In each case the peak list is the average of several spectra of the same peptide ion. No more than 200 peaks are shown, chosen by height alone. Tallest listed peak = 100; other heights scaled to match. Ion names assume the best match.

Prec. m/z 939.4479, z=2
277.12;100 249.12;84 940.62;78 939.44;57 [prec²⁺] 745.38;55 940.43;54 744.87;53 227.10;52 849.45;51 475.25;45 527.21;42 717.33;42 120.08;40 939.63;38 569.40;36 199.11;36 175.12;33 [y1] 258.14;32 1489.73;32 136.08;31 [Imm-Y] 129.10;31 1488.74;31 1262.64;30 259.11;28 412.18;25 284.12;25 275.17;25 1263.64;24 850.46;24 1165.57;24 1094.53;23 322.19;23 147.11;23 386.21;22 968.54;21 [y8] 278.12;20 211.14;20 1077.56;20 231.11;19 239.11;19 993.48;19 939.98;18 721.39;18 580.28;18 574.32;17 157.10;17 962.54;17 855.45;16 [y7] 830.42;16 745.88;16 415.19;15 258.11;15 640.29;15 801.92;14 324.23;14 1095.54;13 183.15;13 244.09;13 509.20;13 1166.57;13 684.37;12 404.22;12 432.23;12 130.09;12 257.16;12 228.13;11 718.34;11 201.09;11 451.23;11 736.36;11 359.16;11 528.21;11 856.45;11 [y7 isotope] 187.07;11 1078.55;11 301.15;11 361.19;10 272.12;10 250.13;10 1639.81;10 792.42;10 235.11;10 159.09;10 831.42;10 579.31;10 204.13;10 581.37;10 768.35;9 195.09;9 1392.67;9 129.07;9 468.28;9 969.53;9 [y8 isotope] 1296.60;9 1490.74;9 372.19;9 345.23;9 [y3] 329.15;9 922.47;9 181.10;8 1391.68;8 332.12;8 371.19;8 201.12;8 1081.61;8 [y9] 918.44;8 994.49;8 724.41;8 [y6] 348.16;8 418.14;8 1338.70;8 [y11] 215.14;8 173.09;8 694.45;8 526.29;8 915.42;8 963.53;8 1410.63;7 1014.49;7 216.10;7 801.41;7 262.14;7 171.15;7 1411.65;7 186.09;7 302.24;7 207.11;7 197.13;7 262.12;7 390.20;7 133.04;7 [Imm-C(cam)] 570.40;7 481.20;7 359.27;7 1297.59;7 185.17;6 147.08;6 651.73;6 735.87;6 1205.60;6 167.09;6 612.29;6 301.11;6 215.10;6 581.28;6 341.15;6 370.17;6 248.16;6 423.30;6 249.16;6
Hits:
- ESYC(+57.02)EQIIMEHLGLR, probability 0.90
PTMs: carbamidomethylation on C4
Monoisotopic mass: 1876.8812 Da
Matched intensity: 9%
Bonds covered: 7 of 14

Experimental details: Sampled organism(s): Escherichia coli. Fragmentation by HCD.